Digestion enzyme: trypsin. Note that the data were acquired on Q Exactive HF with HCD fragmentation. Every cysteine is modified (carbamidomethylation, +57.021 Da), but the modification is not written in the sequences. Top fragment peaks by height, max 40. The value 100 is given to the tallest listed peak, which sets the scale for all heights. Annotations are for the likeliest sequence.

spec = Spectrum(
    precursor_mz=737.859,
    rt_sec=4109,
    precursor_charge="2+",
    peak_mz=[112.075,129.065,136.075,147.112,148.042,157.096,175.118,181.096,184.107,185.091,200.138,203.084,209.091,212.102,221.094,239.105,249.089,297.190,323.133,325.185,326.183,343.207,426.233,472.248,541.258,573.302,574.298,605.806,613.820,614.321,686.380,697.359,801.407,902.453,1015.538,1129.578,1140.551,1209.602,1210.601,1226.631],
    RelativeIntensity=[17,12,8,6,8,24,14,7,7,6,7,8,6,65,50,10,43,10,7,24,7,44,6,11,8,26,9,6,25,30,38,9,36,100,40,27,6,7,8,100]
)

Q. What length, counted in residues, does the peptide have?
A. Number of residues: 13.

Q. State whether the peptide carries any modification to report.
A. The answer is yes: oxidation on M1.

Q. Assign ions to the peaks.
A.
mz,ion
175.118,y1
343.207,y3
472.248,y4
573.302,y5
686.380,y6
801.407,y7
902.453,y8
1015.538,y9
1129.578,y10
1226.631,y11
613.820,y11^2+
249.089,b2
326.183,y3-NH3
1209.602,y11-NH3
185.091,b2-CH4SO
221.094,a2
184.107,PN-CO internal
212.102,PN internal
325.185,PNI internal
426.233,TPNI internal
541.258,PNITD internal
614.321,y11^2+ iso1
1210.601,y11-NH3 iso1

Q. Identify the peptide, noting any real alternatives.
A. M[+15.9949]TPNITDITEPAR
Assignment confidence: very likely, 90%

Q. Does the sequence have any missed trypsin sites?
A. No site was missed.